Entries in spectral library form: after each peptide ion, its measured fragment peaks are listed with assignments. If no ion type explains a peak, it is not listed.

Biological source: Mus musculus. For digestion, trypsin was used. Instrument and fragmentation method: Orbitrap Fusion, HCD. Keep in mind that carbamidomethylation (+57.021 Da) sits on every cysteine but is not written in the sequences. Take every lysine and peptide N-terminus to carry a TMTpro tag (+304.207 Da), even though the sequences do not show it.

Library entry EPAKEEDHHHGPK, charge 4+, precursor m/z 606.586
[
110.072; I=711 [imm(H)]
371.731; I=520 [y4²⁺]
434.260; I=381 [b1]
440.261; I=305 [y5²⁺]
451.318; I=172 [y1]
548.374; I=468 [y2]
664.033; I=289 [y12³⁺]
704.386; I=999 [b7²⁺]
742.449; I=266 [y4]
772.918; I=553 [b8²⁺]
]
Certainty: 0.99

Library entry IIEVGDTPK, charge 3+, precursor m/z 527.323
[
102.056; I=89 [imm(E)]
217.083; I=74 [DT internal]
243.135; I=48 [IE internal]
272.126; I=63 [VGD internal]
274.105; I=68 [GDT internal]
274.692; I=586 [y2²⁺]
305.217; I=149 [whole tag]
390.307; I=113 [a1]
418.302; I=464 [b1]
451.323; I=673 [y1]
531.386; I=339 [b2]
548.377; I=987 [y2]
632.437; I=81 [a3]
649.424; I=68 [y3]
660.429; I=999 [b3]
759.499; I=137 [b4]
803.463; I=95 [y5-H2O]
816.518; I=73 [b5]
931.547; I=277 [b6]
]
Certainty: 0.99

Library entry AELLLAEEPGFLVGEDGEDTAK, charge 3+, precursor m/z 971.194
[
120.081; I=199 [imm(F)]
155.082; I=239 [PG internal]
302.151; I=501 [PGF internal]
305.216; I=223 [whole tag]
451.322; I=887 [y1]
522.360; I=356 [y2]
590.385; I=214 [a3]
618.381; I=476 [b3]
623.407; I=267 [y3]
731.464; I=920 [b4]
738.435; I=202 [y4]
844.549; I=755 [b5]
915.587; I=454 [b6]
924.499; I=250 [y6]
1039.519; I=231 [y7]
1044.629; I=411 [b7]
1173.673; I=999 [b8]
1225.591; I=577 [y9]
]
Certainty: 0.90

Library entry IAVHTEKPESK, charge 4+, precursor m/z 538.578
[
110.072; I=999 [imm(H)]
305.216; I=438 [whole tag]
363.236; I=323 [b4²⁺]
413.762; I=246 [b5²⁺]
418.299; I=154 [b1]
451.322; I=489 [y1]
469.276; I=184 [b6-H2O²⁺]
489.338; I=430 [b2]
534.079; I=430 [precursor-H2O⁴⁺]
588.407; I=792 [b3]
598.883; I=135 [y5²⁺]
663.404; I=219 [y6²⁺]
713.926; I=240 [y7²⁺]
764.449; I=646 [y4]
]
Certainty: 0.99

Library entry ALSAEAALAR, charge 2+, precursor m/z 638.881
[
112.087; I=125 [imm(R-NH3)]
175.119; I=999 [y1]
229.130; I=228 [y2-NH3]
305.215; I=449 [whole tag]
342.215; I=161 [y3-NH3]
376.253; I=509 [b1]
489.337; I=228 [b2]
501.315; I=717 [y5]
647.409; I=238 [b4]
776.447; I=376 [b5]
788.430; I=343 [y8]
847.480; I=217 [b6]
901.510; I=473 [y9]
918.526; I=605 [b7]
]
Certainty: 0.99